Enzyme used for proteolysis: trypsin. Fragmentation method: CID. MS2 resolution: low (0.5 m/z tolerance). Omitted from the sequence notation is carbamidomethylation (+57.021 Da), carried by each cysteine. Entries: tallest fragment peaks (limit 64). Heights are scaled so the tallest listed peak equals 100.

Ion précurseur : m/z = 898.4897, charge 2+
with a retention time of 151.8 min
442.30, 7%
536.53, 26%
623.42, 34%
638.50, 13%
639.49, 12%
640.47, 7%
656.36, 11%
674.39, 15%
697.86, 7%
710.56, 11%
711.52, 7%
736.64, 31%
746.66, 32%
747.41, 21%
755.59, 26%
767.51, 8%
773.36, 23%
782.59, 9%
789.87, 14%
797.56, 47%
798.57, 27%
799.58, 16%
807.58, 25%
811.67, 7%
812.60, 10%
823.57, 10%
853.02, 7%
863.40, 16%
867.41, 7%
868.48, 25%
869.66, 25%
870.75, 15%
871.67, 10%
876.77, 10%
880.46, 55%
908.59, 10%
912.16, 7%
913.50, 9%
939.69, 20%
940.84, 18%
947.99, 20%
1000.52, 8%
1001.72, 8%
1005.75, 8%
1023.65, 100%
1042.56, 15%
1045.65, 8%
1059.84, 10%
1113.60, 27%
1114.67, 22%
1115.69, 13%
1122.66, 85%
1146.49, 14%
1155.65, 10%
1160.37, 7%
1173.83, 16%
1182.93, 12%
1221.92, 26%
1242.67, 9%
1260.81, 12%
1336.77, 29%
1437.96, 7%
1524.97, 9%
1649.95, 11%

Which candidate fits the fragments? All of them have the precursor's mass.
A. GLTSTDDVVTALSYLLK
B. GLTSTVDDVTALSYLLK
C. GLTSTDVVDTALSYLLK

Option C: GLTSTDVVDTALSYLLK. In terms of matched b and y ions, the counts are 13 for A, 14 for B and 17 for C.

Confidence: 99%
Assigned peaks: y4 = 536.53 | y5 = 623.42 | y6 = 736.64 | y7 = 807.58 | y8 = 908.59 | y9 = 1023.65 | y10 = 1122.66 | y11 = 1221.92 | y12 = 1336.77 | y13 = 1437.96 | y14 = 1524.97 | b7 = 674.39 | b8 = 773.36 | b12 = 1173.83 | b13 = 1260.81 | b16 = 1649.95 | y9-18 = 1005.75 | b5-18 = 442.30 | b7-18 = 656.36 | b8-18 = 755.59 | b11-18 = 1042.56 | b12-18 = 1155.65 | b13-18 = 1242.67